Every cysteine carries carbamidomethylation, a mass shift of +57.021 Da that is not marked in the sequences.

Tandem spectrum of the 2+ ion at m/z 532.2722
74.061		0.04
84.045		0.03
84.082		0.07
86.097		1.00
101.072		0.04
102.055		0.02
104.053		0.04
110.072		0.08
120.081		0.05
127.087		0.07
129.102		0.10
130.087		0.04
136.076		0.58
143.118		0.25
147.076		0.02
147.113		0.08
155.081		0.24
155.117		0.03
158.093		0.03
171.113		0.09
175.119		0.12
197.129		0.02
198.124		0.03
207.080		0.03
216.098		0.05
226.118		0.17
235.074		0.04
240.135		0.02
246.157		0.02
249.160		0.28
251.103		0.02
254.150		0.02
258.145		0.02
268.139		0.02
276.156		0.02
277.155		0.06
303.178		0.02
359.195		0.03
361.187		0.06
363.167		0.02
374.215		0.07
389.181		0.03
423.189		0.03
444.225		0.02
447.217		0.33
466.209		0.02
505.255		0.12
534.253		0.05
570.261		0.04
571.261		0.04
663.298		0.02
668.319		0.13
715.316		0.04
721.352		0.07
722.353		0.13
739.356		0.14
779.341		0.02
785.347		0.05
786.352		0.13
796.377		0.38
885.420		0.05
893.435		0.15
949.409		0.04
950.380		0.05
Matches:
- AVPGAYMAQR (confident, 99%)
Formula: C46H74N14O13S | Cleavages seen: 8 of 9 | Source protein: Uncharacterized protein (MXAN_4289, Q1D4F9) | Organism: Myxococcus xanthus
Explained peaks:
74.061		0.04 (?)
84.045		0.03 (imm. Q-NH3)
84.082		0.07 (?)
86.097		1.00 (?)
101.072		0.04 (imm. Q)
102.055		0.02 (?)
104.053		0.04 (imm. M)
110.072		0.08 (?)
120.081		0.05 (?)
127.087		0.07 (PG-CO internal)
129.102		0.10 (?)
130.087		0.04 (?)
136.076		0.58 (imm. Y)
143.118		0.25 (a2)
147.076		0.02 (?)
147.113		0.08 (?)
155.081		0.24 (PG internal)
155.117		0.03 (?)
158.093		0.03 (y1-NH3)
171.113		0.09 (b2)
175.119		0.12 (y1)
197.129		0.02 (VP internal)
198.124		0.03 (?)
207.080		0.03 (?)
216.098		0.05 (?)
226.118		0.17 (PGA internal)
235.074		0.04 (?)
240.135		0.02 (?)
246.157		0.02 (?)
249.160		0.28 (?)
251.103		0.02 (?)
254.150		0.02 (VPG internal)
258.145		0.02 (?)
268.139		0.02 (?)
276.156		0.02 (?)
277.155		0.06 (?)
303.178		0.02 (y2)
359.195		0.03 (?)
361.187		0.06 (?)
363.167		0.02 (?)
374.215		0.07 (y3)
389.181		0.03 (PGAY internal)
423.189		0.03 (?)
444.225		0.02 (?)
447.217		0.33 (y8^2+)
466.209		0.02 (?)
505.255		0.12 (y4)
534.253		0.05 (?)
570.261		0.04 (?)
571.261		0.04 (?)
663.298		0.02 (?)
668.319		0.13 (y5)
715.316		0.04 (?)
721.352		0.07 (?)
722.353		0.13 (?)
739.356		0.14 (y6)
779.341		0.02 (?)
785.347		0.05 (?)
786.352		0.13 (?)
796.377		0.38 (y7)
885.420		0.05 (?)
893.435		0.15 (y8)
949.409		0.04 (?)
950.380		0.05 (?)
Apparently also in the isolation window: IYSQFM[Oxidation]EK (2+, m/z 531.25): 147.113 y1, 276.156 y2, 277.155 b2, 423.189 y3, 570.261 y4, 785.347 y6, 786.352 b6

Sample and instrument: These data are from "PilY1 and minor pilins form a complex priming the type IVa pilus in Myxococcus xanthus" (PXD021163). Origin (species): Myxococcus xanthus DK 1622. Recorded for this sample: strain: DK1622 derivative. Digest: trypsin. Which instrument? Q Exactive.